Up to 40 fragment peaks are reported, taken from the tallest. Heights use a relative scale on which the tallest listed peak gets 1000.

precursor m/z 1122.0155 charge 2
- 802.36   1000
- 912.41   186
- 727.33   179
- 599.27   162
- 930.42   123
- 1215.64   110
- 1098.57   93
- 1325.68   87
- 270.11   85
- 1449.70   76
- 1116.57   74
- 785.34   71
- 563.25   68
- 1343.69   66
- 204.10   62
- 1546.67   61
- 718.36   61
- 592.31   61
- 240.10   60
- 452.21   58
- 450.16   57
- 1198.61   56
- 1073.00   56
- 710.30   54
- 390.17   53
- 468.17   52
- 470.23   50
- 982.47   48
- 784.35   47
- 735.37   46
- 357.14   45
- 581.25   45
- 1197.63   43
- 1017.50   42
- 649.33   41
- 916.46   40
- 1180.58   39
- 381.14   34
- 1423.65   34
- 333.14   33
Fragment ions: 204.10 is y2+, 270.11 is int. PGD, 333.14 is y3+, 357.14 is int. PGDS, 470.23 is int. PGDSL, 599.27 is int. PGDSLE, 784.35 is y8-H2O+, 785.34 is y8-NH3+, 802.36 is y8+, 912.41 is y9-H2O+, 916.46 is b9-H3PO4+, 930.42 is y9+, 1017.50 is b10-H3PO4+, 1116.57 is b11-H3PO4+, 1215.64 is b12-H3PO4+, 1343.69 is b13-H3PO4+, 1423.65 is b13-H2O+
ID: QLSLGQGS[+79.9663]YTVVQPGDSLEQG
Assignment confidence: 35%
Other candidates: QLSLGQGSYT[+79.9663]VVQPGDSLEQG [30%]; QLS[+79.9663]LGQGSYTVVQPGDSLEQG [20%]
Localization is not certain.
From protein: FERM domain-containing protein 8 (FRMD8, Q9BZ67)
Location: 444-464
Protein's organism: Homo sapiens
Neutral mass: 2242.016 Da

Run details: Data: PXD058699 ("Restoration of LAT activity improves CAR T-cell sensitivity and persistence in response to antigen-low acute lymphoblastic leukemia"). Species of origin: Homo sapiens. Peptides were produced with trypsin as the protease. Which instrument? Q Exactive HF-X. Processing: isotope clusters collapsed and converted to charge 1; other peaks left as measured.